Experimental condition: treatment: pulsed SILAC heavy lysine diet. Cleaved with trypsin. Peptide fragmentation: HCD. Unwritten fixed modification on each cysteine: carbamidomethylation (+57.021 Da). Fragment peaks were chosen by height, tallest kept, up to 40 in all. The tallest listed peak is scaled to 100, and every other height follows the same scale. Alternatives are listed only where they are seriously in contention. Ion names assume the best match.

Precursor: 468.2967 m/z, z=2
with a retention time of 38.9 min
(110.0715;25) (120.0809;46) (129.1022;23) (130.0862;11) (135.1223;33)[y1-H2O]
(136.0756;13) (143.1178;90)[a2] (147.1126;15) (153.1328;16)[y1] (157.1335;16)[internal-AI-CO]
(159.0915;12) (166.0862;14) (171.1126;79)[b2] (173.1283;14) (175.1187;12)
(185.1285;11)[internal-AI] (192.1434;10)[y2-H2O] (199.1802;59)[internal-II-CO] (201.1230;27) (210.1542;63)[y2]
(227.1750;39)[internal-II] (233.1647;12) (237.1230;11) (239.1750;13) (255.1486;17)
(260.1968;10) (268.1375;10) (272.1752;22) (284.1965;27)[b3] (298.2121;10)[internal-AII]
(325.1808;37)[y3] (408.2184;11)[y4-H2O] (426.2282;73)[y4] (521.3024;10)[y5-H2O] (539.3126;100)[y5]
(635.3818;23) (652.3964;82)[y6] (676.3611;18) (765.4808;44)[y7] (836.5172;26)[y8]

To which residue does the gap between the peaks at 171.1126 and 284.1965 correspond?
Gap of 113.0839 observed, consistent with residue mass 113.0841 for leucine or isoleucine (L/I).

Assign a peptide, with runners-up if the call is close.
  VAIIITDGK(+6): near certain

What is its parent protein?
Collagen alpha-1(XII) chain (Col12a1, Q60847), residues 244 to 252.

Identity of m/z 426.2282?
Peak m/z 426.2282 -> y4: the last 4 residues (TDGK), charge 1+.

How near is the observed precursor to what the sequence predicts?
By calculation the m/z is 468.2970, which means an error of -0.7 ppm.

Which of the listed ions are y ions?
y1, y2, y3, y4, y5, y6, y7 and y8.